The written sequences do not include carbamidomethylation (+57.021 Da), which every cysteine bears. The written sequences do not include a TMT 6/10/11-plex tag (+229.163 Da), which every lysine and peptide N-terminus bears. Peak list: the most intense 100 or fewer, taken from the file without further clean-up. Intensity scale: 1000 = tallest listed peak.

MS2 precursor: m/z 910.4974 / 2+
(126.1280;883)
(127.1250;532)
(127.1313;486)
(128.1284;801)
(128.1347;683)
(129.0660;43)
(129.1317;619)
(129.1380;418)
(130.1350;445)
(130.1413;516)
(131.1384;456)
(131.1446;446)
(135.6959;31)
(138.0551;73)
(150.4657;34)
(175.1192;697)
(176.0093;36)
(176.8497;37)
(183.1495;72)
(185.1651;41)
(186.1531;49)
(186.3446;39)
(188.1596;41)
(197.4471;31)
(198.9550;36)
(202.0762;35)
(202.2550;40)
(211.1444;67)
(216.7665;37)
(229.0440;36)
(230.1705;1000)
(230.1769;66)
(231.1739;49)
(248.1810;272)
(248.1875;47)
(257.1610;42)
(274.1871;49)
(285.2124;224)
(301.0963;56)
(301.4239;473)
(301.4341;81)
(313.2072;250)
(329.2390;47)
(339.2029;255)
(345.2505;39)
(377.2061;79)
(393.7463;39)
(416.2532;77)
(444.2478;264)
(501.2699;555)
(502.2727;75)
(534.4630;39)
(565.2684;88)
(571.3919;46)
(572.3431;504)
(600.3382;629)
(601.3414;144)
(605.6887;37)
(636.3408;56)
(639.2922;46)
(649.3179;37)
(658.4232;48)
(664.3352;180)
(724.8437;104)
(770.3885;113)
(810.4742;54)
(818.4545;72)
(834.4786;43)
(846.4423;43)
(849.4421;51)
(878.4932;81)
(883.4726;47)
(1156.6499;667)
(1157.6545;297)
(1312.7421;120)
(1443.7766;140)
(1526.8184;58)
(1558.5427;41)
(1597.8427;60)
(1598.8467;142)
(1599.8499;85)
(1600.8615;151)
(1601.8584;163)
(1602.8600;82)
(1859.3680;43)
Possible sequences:
1. M[Oxidation]MGVPLQCSALLVR	almost certain, 99%
Molecular formula: C75[13C]4H139N20[15N]O21S3
Theoretical neutral mass: 1818.9721 Da
Precursor mass error: +4.5 ppm
Cleavages seen: 9 of 13
From protein: Glutamate decarboxylase 2 (Gad2, P48320)
Location: 397-410
Neutral mass: 1818.980 Da
Fragment ions: {"126.1280": "reporter ion", "127.1250": "reporter ion", "127.1313": "reporter ion", "128.1284": "reporter ion", "128.1347": "reporter ion", "129.1317": "reporter ion", "129.1380": "reporter ion", "130.1350": "reporter ion", "130.1413": "reporter ion", "131.1384": "reporter ion", "131.1446": "reporter ion", "175.1192": "y1", "230.1705": "intact tag", "231.1739": "intact tag M+1", "257.1610": "y2-NH3", "274.1871": "y2", "339.2029": "int(PLQ)", "377.2061": "b1", "444.2478": "b2-CH4SO", "501.2699": "b3-CH4SO", "502.2727": "b3-CH4SO M+1", "565.2684": "b3", "571.3919": "y5", "600.3382": "b4-CH4SO", "601.3414": "b4-CH4SO M+1", "636.3408": "a4", "658.4232": "y6", "664.3352": "b4", "810.4742": "b6-CH4SO", "818.4545": "y7", "878.4932": "precursor-CH4SO^2+", "1156.6499": "y10", "1157.6545": "y10 M+1", "1312.7421": "y12", "1443.7766": "y13"}

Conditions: The sample is from Mus musculus. Sample details: run type: fraction series; material: hippocampus; time: 12 months of age; extract: RIPA-insoluble fraction (8 M urea, 2% SDS); tmt mix: wild type and N40K transgenic; fraction: 32. The proteins had been digested by trypsin. Acquired on Q Exactive HF with HCD.